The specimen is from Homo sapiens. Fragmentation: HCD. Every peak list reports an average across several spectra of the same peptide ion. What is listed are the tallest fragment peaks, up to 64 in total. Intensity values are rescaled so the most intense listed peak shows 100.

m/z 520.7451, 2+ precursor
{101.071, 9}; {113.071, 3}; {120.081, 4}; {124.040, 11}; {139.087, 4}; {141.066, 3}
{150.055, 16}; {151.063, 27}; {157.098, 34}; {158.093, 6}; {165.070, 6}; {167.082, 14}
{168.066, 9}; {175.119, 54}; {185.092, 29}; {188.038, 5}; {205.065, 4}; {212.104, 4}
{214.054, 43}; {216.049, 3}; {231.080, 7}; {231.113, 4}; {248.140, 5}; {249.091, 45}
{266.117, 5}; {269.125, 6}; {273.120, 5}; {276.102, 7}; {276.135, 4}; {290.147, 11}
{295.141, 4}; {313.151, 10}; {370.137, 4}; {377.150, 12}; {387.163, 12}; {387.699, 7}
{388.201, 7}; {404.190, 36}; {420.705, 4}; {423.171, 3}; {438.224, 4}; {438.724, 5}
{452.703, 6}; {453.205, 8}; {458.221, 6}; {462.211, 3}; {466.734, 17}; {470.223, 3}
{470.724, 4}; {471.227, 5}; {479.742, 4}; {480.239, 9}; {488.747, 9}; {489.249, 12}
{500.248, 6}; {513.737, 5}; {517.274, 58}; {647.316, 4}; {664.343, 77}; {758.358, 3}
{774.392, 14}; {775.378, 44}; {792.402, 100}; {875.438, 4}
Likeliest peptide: TM[+15.9949]QFLNDR, very high
Calculated mass: 1039.4757 Da
Bonds covered: 7 of 7
Order not fixed by the main ion series: none
Marked peaks: 792.402 y6, 664.343 y5, 517.274 y4, 175.119 y1, 249.091 b2, 775.378 y6-NH3, 404.190 y3, 185.092 b2-CH4SO, 774.392 y6-H2O, 377.150 b3, 387.163 y3-NH3, 290.147 y2, 313.151 b3-CH4SO, 101.071 Imm-Q, 488.747 precursor-CH4SO 2+, 276.102 int. M[+15.9949]Q, 387.699 y6-H2O 2+, 231.080 b2-H2O, 158.093 y1-NH3, 500.248 y4-NH3, 273.120 y2-NH3, 248.140 int. QF-CO, 438.724 y7-CH4SO 2+ 13C, 875.438 y7-CH4SO, 120.081 Imm-F, 438.224 y7-CH4SO 2+, 647.316 y5-NH3, 276.135 int. QF, 470.223 y7 2+, 423.171 int. M[+15.9949]QF